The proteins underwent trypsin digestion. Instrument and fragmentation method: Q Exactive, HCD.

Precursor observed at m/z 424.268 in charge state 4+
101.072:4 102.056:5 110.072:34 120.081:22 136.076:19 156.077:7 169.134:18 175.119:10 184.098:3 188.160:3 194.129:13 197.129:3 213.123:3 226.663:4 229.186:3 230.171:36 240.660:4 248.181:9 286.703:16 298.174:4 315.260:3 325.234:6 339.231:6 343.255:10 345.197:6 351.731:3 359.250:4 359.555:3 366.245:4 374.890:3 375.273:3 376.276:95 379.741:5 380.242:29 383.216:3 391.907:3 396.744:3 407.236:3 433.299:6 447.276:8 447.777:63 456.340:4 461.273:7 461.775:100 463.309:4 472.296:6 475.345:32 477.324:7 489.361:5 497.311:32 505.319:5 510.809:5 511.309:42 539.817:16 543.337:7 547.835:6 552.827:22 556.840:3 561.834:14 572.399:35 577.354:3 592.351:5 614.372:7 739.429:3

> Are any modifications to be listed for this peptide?
The answer is yes: a TMT 6/10/11-plex tag on the N-terminus, a TMT 6/10/11-plex tag on K2 and a TMT 6/10/11-plex tag on K9.

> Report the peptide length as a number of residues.
Peptide length = 9 residues.

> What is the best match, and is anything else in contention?
[TMT6plex]-DK[TMT6plex]GYVTPVK[TMT6plex] 99%

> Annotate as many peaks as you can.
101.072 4 unknown
102.056 5 unknown
110.072 34 unknown
120.081 22 unknown
136.076 19 imm(Y)
156.077 7 unknown
169.134 18 int. PV-CO
175.119 10 unknown
184.098 3 unknown
188.160 3 unknown
194.129 13 unknown
197.129 3 int. PV
213.123 3 unknown
226.663 4 unknown
229.186 3 unknown
230.171 36 cleaved tag
240.660 4 unknown
248.181 9 unknown
286.703 16 y3++
298.174 4 int. VTP
315.260 3 unknown
325.234 6 unknown
339.231 6 unknown
343.255 10 unknown
345.197 6 b1+
351.731 3 b2++
359.250 4 y1-NH3+
359.555 3 unknown
366.245 4 unknown
374.890 3 unknown
375.273 3 unknown
376.276 95 y1+
379.741 5 unknown
380.242 29 b3++
383.216 3 unknown
391.907 3 unknown
396.744 3 unknown
407.236 3 unknown
433.299 6 unknown
447.276 8 unknown
447.777 63 unknown
456.340 4 unknown
461.273 7 unknown
461.775 100 b4++
463.309 4 unknown
472.296 6 unknown
475.345 32 y2+
477.324 7 unknown
489.361 5 unknown
497.311 32 unknown
505.319 5 unknown
510.809 5 unknown
511.309 42 b5++
539.817 16 unknown
543.337 7 unknown
547.835 6 unknown
552.827 22 b6-H2O++
556.840 3 unknown
561.834 14 b6++
572.399 35 y3+
577.354 3 unknown
592.351 5 unknown
614.372 7 unknown
739.429 3 unknown